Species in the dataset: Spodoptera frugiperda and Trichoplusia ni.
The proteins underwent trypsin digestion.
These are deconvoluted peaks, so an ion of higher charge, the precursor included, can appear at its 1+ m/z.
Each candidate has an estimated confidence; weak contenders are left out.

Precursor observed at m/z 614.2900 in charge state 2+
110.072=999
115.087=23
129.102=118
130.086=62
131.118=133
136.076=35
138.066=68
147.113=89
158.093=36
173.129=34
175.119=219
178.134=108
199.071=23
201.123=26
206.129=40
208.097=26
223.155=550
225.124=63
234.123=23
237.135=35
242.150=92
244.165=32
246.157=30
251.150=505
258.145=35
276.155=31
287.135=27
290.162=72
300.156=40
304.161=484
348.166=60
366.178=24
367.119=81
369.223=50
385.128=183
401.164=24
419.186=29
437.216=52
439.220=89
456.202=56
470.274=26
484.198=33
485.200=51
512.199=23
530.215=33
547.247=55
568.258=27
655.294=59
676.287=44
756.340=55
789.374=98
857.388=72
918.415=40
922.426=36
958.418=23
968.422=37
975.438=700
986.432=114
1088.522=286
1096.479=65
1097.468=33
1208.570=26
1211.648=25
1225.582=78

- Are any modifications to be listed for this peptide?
  The answer is no.

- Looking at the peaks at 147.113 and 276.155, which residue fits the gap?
  It works out to 129.042, which fits glutamate (E) (residue mass 129.043).

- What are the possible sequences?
  IQETTSEYEK 99%

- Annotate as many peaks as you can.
  129.102: y1-H2O
130.086: y1-NH3
136.076: immonium Y
147.113: y1
225.124: b2-NH3
242.150: b2
258.145: y2-H2O
276.155: y2
439.220: y3
568.258: y4
655.294: y5
756.340: y6
857.388: y7
968.422: y8-H2O
986.432: y8
1096.479: y9-H2O
1097.468: y9-NH3